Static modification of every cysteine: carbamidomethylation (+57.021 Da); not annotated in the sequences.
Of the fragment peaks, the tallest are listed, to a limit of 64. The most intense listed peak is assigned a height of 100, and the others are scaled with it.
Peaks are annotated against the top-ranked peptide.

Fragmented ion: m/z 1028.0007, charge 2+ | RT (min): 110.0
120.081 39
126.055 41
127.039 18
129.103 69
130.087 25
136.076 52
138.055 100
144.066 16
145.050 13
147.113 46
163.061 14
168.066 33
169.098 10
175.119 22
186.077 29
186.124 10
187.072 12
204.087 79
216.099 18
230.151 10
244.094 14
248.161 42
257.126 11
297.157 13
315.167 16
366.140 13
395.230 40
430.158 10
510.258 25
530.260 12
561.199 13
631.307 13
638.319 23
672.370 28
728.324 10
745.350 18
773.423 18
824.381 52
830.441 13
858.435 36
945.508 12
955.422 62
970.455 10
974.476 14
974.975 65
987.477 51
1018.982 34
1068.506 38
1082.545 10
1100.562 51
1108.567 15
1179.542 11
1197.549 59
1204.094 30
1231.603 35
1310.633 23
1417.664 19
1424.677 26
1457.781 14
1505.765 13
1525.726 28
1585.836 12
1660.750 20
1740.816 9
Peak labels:
imm F: 120.081
y1-H2O: 129.103
y1-NH3: 130.087
y1: 147.113
b2-NH3: 169.098
b2: 186.124
GE internal: 187.072
SQ internal: 216.099
y2-H2O: 230.151
QD internal: 244.094
y2: 248.161
b3-H2O: 297.157
b3: 315.167
y3: 395.230
GEQD internal: 430.158
y4: 510.258
b5: 530.260
b6: 631.307
y5: 638.319
b7-NH3: 728.324
b7: 745.350
y7: 824.381
a8: 830.441
b8: 858.435
y8: 955.422
b9-NH3: 970.455
b9: 987.477
p-H2O^2: 1018.982
y9: 1068.506
b10-H2O: 1082.545
b10: 1100.562
y10-H2O: 1179.542
y10: 1197.549
b11: 1231.603
y11: 1310.633
b13: 1417.664
y12: 1424.677
y13: 1525.726
b15: 1660.750
y15: 1740.816
Top hit: KGESQTNIEIMGEQDFTK, probability 99%
Mods: none | Molecular formula: C86H139N23O33S | Theoretical neutral mass: 2053.9626 Da | Explained intensity: 61% | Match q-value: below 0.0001 | Species: Bombyx mori | Observed mass: 2053.987 Da

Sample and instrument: The material is from Bombyx mori. Conditions of this sample: extract: HILIC glycopeptide enrichment, trypsin in-solution digest. Digestion enzyme: trypsin. Mass spectrometer Q Exactive HF, fragmentation HCD.